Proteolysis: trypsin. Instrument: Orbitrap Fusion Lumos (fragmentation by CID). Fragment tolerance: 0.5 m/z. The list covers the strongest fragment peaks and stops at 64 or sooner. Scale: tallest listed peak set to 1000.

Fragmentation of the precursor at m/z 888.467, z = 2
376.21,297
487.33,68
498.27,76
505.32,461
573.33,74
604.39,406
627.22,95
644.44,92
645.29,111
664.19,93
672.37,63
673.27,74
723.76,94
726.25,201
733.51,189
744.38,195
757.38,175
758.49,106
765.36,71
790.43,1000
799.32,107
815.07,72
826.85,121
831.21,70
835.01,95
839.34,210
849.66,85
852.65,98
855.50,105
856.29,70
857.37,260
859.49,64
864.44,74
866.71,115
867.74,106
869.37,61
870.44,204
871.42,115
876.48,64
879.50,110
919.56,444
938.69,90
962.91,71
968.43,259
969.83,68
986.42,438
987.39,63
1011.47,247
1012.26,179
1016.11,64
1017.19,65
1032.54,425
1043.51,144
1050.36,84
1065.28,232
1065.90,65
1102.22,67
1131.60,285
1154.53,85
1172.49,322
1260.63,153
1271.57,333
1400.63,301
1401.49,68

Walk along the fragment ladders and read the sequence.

The 2+ precursor ion, m/z 888.467, has neutral mass 1774.919 Da.

Starting from water plus a proton (19.018), the y series reads from the C-terminus:
y1 376.21: +357.19 = K(+229.16)
y2 505.32: +129.11 = E
y3 604.39: +99.07 = V
y4 733.51: +129.12 = E
y5 790.43: +56.92 = G
y6 919.56: +129.13 = E
y7 1032.54: +112.98 = L/I
y8 1131.60: +99.06 = V
y9 1260.63: +129.03 = E
From the end of the y ladder to the whole peptide (MH+): 515.30 = a stretch that the mass alone does not identify

From a start of one proton (1.007), the b ions read from the N-terminal end:
b? 645.29: +644.28 = a stretch that the mass alone does not identify
b? 744.38: +99.09 = V
b? 857.37: +112.99 = L/I
b? 986.42: +129.05 = E
b? 1043.51: +57.09 = G
b? 1172.49: +128.98 = E
b? 1271.57: +99.08 = V
b? 1400.63: +129.06 = E
Remainder from the last b ion to MH+ minus water: 357.29 = K(+229.16)

From these steps alone: {515.30}EVLEGEVEK[TMT6plex]. L = Leu or Ile.

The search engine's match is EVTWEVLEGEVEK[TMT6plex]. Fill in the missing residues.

- EVTW: calculated 515.238, observed 515.30
The peptide's calculated mass is 1774.919 Da.

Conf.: 0.99
Interpreted peaks: {"y1": 376.21, "y2": 505.32, "y3": 604.39, "y4": 733.51, "y5": 790.43, "y6": 919.56, "y7": 1032.54, "y8": 1131.60, "y9": 1260.63, "y10^2+": 723.76, "b5": 645.29, "b6": 744.38, "b7": 857.37, "b8": 986.42, "b9": 1043.51, "b10": 1172.49, "b11": 1271.57, "b12": 1400.63, "y2-18": 487.33, "y11-18^2+": 765.36, "y12-18^2+": 815.07, "b4-18": 498.27, "b5-18": 627.22, "b6-18": 726.25, "b7-18": 839.34, "b8-18": 968.43, "b10-18": 1154.53, "precursor-18^2+": 879.50, "b8 13C": 987.39, "b12 13C": 1401.49}